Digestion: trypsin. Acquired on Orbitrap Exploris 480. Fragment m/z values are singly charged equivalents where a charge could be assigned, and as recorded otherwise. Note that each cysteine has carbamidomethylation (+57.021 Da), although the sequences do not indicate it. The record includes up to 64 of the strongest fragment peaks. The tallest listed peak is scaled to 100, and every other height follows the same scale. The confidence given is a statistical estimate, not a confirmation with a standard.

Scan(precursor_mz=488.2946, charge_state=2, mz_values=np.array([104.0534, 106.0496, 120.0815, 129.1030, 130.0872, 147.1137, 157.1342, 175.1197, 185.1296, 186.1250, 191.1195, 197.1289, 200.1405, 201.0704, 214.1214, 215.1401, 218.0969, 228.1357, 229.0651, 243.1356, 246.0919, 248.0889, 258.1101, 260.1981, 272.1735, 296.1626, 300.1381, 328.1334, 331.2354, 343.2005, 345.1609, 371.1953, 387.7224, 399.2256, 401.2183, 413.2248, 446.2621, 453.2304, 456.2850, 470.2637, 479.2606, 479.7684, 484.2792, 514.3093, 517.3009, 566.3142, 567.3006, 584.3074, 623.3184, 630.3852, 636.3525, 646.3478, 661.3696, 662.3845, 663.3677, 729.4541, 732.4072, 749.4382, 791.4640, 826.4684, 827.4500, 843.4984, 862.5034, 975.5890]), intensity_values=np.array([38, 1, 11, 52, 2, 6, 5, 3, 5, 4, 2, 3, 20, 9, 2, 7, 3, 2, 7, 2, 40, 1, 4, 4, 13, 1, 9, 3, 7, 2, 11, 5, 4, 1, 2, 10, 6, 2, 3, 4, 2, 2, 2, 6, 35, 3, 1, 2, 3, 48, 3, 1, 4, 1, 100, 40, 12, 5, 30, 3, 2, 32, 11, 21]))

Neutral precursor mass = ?
Neutral mass = 2 × (m/z − 1.00728) = 974.575 Da.

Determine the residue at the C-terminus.
Arginine, R.

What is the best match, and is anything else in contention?
IAKPIMFR (prob. 99%)

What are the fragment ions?
104.0534 imm(M), 120.0815 imm(F), 157.1342 a_2, 175.1197 y_1, 185.1296 b_2, 197.1289 b_4-NH3++, 387.7224 y_6-NH3++, 453.2304 y_3, 566.3142 y_4, 646.3478 y_5-NH3, 663.3677 y_5, 791.4640 y_6, 862.5034 y_7, 975.5890 parent

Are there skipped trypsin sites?
No missed cleavages.

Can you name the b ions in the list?
b2.

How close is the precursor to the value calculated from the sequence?
Expected m/z 488.2940; deviation +1.1 ppm.